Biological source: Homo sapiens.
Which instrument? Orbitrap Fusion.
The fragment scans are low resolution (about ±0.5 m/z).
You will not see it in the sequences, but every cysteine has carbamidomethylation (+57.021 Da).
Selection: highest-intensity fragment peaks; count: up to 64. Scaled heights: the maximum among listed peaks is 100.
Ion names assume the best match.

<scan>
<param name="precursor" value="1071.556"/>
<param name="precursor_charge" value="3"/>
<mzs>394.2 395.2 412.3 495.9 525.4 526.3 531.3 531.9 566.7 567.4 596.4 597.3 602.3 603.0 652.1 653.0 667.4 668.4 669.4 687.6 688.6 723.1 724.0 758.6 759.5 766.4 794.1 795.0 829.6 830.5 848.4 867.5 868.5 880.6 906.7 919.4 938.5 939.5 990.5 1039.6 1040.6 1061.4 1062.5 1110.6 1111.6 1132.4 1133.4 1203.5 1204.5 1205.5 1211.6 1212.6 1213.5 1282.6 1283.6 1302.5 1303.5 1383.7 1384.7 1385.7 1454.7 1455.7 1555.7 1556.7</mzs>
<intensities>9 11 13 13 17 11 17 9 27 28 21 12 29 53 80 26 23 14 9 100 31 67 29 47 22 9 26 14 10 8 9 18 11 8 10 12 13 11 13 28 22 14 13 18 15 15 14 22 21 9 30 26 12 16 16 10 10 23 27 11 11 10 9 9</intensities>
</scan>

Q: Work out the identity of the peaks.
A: 412.3 y3, 525.4 y4, 596.4 y5, 652.1 b14 2+, 667.4 y6, 687.6 b15 2+, 723.1 b16 2+, 758.6 b17 2+, 766.4 y7, 794.1 b18 2+, 829.6 b19 2+, 848.4 b8, 867.5 y8, 868.5 y8 iso1, 919.4 b9, 938.5 y9, 990.5 b10, 1039.6 y10, 1040.6 y10 iso1, 1061.4 b11, 1110.6 y11, 1111.6 y11 iso1, 1132.4 b12, 1203.5 b13, 1204.5 b13 iso1, 1211.6 y12, 1212.6 y12 iso1, 1282.6 y13, 1283.6 y13 iso1, 1302.5 b14, 1383.7 y14, 1454.7 y15, 1455.7 y15 iso1, 1555.7 y16, 1556.7 y16 iso1

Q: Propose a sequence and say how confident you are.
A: PSTDFTQAAAAAAVAAAAATATATATATVAALQEK(+8)
Conf.: confident, 99%